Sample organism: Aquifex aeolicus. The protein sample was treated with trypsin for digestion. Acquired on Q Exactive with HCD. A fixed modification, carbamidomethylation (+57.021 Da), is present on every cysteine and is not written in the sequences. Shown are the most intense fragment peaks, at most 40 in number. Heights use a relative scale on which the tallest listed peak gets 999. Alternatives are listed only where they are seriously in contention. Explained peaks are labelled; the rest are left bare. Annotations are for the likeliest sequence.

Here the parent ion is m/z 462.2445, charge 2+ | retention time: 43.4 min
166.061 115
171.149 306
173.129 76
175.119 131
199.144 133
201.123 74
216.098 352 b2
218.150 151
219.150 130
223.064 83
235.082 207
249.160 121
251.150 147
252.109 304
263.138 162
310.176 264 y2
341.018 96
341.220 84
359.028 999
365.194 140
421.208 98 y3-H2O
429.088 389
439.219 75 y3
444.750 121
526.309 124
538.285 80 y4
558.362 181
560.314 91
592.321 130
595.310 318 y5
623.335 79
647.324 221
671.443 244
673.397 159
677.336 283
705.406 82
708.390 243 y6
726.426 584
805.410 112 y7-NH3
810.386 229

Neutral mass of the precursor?
922.474 Da [(m/z − 1.00728) × 2].

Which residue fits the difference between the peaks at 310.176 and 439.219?
Measured gap 129.043 versus residue mass 129.043: a match to glutamate (E).

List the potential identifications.
TNLGVEYK
Assignment confidence: confident, 99%
Alternatives: n/a
Another precursor seems to contribute: NHILNLAK (2+), giving y2 218.150, b2 252.109, b3 365.194, y5 558.362, b5 592.321, y6 671.443, b6 705.406